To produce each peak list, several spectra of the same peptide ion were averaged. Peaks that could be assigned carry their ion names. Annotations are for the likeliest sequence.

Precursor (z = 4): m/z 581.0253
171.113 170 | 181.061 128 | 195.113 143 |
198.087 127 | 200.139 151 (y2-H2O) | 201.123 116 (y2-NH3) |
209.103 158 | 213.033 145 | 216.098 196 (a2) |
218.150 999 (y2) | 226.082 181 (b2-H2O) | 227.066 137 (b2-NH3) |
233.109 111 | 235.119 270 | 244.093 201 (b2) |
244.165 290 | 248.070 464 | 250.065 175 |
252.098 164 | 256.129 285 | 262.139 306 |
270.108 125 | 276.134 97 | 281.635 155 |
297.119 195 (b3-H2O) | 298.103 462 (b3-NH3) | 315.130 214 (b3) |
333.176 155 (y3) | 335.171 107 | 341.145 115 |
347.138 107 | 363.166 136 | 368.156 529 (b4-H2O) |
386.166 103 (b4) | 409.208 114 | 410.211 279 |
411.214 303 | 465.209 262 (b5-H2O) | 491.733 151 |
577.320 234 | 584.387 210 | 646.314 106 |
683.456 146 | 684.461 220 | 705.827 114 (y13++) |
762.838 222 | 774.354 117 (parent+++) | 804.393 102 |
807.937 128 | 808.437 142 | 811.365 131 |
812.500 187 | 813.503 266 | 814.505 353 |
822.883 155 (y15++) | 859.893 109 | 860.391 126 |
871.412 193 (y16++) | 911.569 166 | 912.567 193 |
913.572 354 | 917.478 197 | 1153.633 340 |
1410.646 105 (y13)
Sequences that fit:
1. QDAAPPPPHAIEDGYRGTDDAK (90%)
PTMs: none | Molecular formula: C99H149N29O36 | Monoisotopic mass: 2320.0720 Da | Intensity explained: 35% | Order taken from the database: Q1-D2, P8-H9, A10-D19, A21-K22

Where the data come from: This one is from Escherichia coli. Tandem mass spectra were obtained by HCD.